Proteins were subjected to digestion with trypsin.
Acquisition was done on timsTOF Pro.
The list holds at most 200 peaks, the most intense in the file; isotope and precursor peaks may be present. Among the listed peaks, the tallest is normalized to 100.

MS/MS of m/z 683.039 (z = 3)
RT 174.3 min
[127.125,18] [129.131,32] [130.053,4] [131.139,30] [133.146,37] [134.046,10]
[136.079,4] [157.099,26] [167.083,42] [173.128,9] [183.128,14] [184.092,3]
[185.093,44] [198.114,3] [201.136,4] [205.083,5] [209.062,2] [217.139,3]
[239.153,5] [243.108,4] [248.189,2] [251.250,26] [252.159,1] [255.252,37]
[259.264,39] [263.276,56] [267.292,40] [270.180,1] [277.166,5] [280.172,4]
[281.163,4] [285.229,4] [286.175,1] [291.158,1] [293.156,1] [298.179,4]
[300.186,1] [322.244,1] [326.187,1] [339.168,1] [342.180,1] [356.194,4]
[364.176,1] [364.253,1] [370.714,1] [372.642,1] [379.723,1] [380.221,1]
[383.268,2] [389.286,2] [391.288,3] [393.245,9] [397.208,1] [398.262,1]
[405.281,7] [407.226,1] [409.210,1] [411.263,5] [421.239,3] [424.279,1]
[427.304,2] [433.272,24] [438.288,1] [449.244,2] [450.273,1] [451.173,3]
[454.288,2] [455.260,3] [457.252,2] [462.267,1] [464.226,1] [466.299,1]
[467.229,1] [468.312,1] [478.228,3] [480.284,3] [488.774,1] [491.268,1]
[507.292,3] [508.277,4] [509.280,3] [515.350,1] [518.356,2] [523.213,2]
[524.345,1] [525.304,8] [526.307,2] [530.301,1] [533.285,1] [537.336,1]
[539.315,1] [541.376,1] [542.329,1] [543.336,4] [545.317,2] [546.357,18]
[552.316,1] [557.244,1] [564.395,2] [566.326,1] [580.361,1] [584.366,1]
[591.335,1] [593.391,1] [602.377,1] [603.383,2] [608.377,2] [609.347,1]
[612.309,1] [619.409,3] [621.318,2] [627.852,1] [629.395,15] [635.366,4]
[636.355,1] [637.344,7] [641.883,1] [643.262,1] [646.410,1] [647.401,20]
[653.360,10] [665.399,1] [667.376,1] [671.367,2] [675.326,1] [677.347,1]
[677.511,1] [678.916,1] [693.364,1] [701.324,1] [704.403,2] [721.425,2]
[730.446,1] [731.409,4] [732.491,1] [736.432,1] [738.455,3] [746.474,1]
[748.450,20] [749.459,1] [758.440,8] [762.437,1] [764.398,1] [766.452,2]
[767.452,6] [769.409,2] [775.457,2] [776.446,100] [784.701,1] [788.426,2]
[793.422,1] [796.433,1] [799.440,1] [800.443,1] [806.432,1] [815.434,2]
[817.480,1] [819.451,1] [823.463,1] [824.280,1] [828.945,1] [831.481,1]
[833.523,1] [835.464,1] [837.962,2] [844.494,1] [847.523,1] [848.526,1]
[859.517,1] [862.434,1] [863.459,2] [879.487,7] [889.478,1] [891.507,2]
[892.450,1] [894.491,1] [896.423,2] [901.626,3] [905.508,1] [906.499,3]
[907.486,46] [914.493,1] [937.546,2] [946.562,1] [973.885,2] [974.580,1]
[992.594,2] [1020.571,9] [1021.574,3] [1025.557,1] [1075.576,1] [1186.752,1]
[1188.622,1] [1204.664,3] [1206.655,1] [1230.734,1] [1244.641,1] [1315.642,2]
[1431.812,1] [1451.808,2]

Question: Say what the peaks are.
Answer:
- 127.125: reporter ion
- 129.131: reporter ion
- 131.139: reporter ion
- 133.146: reporter ion
- 205.083: y2
- 356.194: internal-LNQ
- 405.281: a1
- 411.263: internal-LPSI
- 433.272: b1
- 518.356: a2
- 525.304: internal-PSILN
- 526.307: internal-PSILN M+1
- 546.357: b2
- 619.409: a3
- 629.395: b3-H2O
- 647.401: b3
- 653.360: internal-PSILNQ
- 748.450: a4
- 749.459: a4 M+1
- 758.440: b4-H2O
- 776.446: b4
- 879.487: a5
- 889.478: b5-H2O
- 907.486: b5
- 1020.571: b6
- 1021.574: b6 M+1
- 1204.664: b8

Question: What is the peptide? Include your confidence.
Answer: (+304.21)-QLTEMLPSILNQLGAD [near certain]

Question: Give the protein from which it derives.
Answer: Transcription factor BTF3 (I79_016847, G3I0G1), residues 142 to 157; the same sequence is also encoded elsewhere (other genes: 10).

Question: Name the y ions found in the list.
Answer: y2.

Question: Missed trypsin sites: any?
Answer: The peptide contains none.

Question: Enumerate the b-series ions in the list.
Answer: b1, b2, b3, b4, b5, b6 and b8.